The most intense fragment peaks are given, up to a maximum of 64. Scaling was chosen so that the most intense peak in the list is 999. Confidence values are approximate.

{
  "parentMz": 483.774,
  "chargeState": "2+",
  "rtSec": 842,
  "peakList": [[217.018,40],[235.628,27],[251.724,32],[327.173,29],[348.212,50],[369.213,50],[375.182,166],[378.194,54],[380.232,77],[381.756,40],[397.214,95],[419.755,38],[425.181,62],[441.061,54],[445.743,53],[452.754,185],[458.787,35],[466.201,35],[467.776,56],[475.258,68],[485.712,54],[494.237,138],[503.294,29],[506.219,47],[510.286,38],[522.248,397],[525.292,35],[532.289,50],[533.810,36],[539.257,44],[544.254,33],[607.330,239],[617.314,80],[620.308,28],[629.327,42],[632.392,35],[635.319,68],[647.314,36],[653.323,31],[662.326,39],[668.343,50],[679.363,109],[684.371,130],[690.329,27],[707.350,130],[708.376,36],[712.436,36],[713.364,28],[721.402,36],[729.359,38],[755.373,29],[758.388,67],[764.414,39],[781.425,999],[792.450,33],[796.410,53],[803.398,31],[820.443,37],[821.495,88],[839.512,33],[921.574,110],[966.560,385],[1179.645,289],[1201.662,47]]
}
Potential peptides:
- K[Carbamidomethyl]PYNFLK	0.55
- [Carbamidomethyl]-KPYNFLK	0.35
Positional isomers that this scan does not fully resolve.
Taxon: Homo sapiens; Precursor neutral mass: 965.533 Da
Annotated peaks, taking the likeliest candidate: 684.371 is y5, 781.425 is y6, 707.350 is b5, 820.443 is b6, 503.294 is y4-H2O, 690.329 is b5-NH3, 803.398 is b6-NH3, 475.258 is parent-NH3^2, 425.181 is int(YNF), 635.319 is int(PYNFL)

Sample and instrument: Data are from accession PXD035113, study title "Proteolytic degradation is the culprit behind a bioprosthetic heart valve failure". Taxon: Homo sapiens. Digest: trypsin. The instrument in this experiment was maXis.